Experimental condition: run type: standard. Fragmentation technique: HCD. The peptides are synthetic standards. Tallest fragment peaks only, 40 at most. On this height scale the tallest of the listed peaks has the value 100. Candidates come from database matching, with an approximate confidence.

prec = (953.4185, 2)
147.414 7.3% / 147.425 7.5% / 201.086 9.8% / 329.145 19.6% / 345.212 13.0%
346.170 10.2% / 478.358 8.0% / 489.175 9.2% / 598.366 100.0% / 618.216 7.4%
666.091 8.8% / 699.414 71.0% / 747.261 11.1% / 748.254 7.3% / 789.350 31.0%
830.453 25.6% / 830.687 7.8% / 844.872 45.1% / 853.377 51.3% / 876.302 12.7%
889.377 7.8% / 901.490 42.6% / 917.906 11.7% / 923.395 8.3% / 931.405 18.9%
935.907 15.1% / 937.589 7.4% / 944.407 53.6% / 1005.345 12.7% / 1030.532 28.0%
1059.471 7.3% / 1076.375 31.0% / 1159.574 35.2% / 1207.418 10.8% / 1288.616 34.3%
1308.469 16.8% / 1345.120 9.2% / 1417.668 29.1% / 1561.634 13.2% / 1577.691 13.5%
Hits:
1. AEQC[Carbamidomethyl]EEEEAMTPRPTK	99%
PTMs: carbamidomethylation on C4
Calculated mass: 1904.8244 Da
Precursor error: -1.0 ppm
Explained intensity: 85%
Cleavages seen: 12 of 15
Order taken from the database: P12-R13, P14-K16
Assigned peaks:
mz,ion
345.212,y3
598.366,y5
699.414,y6
830.453,y7
901.490,y8
1030.532,y9
1159.574,y10
1288.616,y11
1417.668,y12
1577.691,y13
789.350,y13++
853.377,y14++
917.906,y15++
201.086,b2
329.145,b3
489.175,b4
618.216,b5
747.261,b6
876.302,b7
1005.345,b8
1076.375,b9
1207.418,b10
1308.469,b11
1561.634,b13
844.872,y14-NH3++
944.407,p-H2O++